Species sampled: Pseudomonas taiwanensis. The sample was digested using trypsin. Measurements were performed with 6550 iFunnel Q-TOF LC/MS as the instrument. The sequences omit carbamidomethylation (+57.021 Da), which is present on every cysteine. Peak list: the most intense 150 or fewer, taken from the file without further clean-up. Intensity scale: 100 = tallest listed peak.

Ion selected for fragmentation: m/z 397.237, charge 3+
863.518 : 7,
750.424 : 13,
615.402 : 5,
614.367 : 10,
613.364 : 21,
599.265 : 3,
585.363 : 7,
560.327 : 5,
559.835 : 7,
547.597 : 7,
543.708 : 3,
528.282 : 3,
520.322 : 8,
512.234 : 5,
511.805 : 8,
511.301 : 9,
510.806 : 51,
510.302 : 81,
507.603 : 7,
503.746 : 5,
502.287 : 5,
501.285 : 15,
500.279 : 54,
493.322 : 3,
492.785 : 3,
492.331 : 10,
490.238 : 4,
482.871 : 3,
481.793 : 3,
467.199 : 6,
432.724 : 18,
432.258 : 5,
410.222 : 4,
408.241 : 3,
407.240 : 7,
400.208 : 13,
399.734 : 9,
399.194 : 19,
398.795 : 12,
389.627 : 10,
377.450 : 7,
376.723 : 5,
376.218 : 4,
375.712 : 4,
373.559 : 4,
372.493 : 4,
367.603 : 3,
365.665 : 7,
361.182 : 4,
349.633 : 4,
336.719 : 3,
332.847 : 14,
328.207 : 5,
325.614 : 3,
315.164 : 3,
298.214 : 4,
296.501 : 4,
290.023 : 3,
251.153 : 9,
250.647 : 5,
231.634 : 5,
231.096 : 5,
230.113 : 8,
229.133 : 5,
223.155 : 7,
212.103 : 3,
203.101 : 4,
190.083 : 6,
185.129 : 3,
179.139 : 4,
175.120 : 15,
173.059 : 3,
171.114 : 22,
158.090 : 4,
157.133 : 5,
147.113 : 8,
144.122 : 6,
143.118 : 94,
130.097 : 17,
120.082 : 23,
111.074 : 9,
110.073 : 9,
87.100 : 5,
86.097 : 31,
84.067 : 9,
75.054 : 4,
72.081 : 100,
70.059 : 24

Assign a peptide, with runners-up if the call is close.
AVGVLHLPLDR (99%)

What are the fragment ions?
72.08 is immonium V | 86.10 is immonium L/I | 87.10 is immonium L/I M+1 | 110.07 is immonium H | 143.12 is a_2 | 144.12 is a_2 M+1 | 158.09 is y_1-NH3 | 171.11 is b_2 | 175.12 is y_1 | 250.65 is y_4²⁺ | 336.72 is b_7-H2O²⁺ | 373.56 is y_10³⁺ | 375.71 is y_6²⁺ | 407.24 is internal GVLH | 408.24 is internal GVLH M+1 | 432.26 is y_7²⁺ | 481.79 is y_8²⁺ | 500.28 is y_4 | 501.29 is y_4 M+1 | 502.29 is y_4 M+2 | 510.30 is y_9²⁺ | 510.81 is y_9²⁺ M+1 | 559.84 is y_10²⁺ | 613.36 is y_5 | 614.37 is y_5 M+1 | 750.42 is y_6 | 863.52 is y_7